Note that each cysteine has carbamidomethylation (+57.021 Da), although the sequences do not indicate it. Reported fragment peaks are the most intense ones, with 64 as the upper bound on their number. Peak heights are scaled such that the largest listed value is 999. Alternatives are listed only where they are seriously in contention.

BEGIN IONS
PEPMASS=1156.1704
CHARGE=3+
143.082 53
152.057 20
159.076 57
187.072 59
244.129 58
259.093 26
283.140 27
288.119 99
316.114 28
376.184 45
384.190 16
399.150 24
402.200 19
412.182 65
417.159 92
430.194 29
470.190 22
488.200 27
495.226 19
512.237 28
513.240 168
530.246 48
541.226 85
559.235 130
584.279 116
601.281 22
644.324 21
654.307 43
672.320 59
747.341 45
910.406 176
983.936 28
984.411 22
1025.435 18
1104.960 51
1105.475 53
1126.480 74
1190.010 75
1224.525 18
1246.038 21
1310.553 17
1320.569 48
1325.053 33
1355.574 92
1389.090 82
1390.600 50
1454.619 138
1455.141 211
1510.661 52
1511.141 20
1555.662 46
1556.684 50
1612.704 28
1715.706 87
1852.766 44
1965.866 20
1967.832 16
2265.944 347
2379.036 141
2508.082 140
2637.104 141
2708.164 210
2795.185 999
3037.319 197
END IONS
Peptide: AATGEEISAEELGGADLHCGESGVTDYYAHNDK
How sure: 0.99
Formula: C144H216N40O58S; Monoisotopic mass: 3465.4903 Da; Error: -0.3 ppm; Explained intensity: 80%; Protein match: Probable methylcrotonoyl-CoA carboxylase beta chain, mitochondrial (mccc-2, P34385); Residues: 294-326; Taxon: Caenorhabditis elegans; Measured neutral mass: 3465.489 Da; Residues whose order the peaks leave open: G4-E5, G14-L17, G20-V24, N31-K33
Fragment ions:
376.184,y3
513.240,y4
584.279,y5
747.341,y6
910.406,y7
1025.435,y8
1126.480,y9
1555.662,y14
1715.706,y15
1852.766,y16
1104.960,y20^2
2265.944,y21
2379.036,y22
1190.010,y22^2
2508.082,y23
2637.104,y24
2708.164,y25
2795.185,y26
3037.319,y28
143.082,b2
244.129,b3
430.194,b5
559.235,b6
672.320,b7
495.226,y4-H2O
1246.038,y23-NH3^2
1310.553,y24-NH3^2
1389.090,y26-H2O^2
1510.661,y28-NH3^2
283.140,b4-H2O
412.182,b5-H2O
541.226,b6-H2O
654.307,b7-H2O
402.200,a5
644.324,a7
159.076,TG internal
187.072,GE internal
259.093,EE internal
288.119,TGE internal
316.114,GEE internal
417.159,TGEE internal

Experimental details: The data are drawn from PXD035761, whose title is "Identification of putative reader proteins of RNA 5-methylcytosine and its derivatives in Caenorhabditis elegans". The biological source of the sample is Caenorhabditis elegans. Experimental condition: material: whole worm lysate, RNA bait pulldown; time: gravid adult; medium: NGM plates with E. coli HB101. The digest was prepared with trypsin. Note that the instrument was Q Exactive. Fragment peaks have been charge-reduced to 1+ wherever their charge could be determined.